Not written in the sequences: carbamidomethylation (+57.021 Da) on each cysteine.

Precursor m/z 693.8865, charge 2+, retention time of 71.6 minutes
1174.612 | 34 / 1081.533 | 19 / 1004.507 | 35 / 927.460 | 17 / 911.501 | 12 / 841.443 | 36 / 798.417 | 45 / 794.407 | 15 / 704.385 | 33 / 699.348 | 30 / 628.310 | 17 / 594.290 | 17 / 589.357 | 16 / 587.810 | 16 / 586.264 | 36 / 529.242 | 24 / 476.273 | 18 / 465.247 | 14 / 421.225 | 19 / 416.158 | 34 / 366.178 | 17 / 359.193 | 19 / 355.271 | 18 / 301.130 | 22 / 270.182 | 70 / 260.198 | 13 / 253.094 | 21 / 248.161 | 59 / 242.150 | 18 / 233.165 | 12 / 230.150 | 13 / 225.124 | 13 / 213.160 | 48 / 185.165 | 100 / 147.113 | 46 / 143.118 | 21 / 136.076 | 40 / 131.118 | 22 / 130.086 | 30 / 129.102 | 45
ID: LVGIYHDIVETK, probability 0.99
Modified residues: none
Formula: C64H103N15O19
Mass error: +2.1 ppm
Intensity explained: 76%
From protein: ParB/Sulfiredoxin domain-containing protein (HMPREF0397_1791, D5RF06)
Species: Fusobacterium nucleatum
Assigned peaks:
- 129.10: y1-18
- 130.09: y1-17
- 136.08: immonium Y
- 147.11: y1
- 185.17: a2
- 213.16: b2
- 230.15: y2-18
- 248.16: y2
- 253.09: int(HD)
- 270.18: b3
- 301.13: int(YH)
- 359.19: y3-18
- 366.18: int(HDI)
- 416.16: int(YHD)
- 421.23: y7(2+)
- 465.25: int(HDIV)
- 476.27: y4
- 529.24: int(IYHD)
- 587.81: y10(2+)
- 589.36: y5
- 704.39: y6
- 798.42: b7
- 841.44: y7
- 911.50: b8
- 1004.51: y8
- 1174.61: y10

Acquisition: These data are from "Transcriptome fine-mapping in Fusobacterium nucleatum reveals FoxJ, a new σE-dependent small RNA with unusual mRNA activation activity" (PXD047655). Sample from Fusobacterium nucleatum subsp. nucleatum ATCC 23726. Protease used: trypsin. Recorded with HCD fragmentation (instrument: Orbitrap Fusion).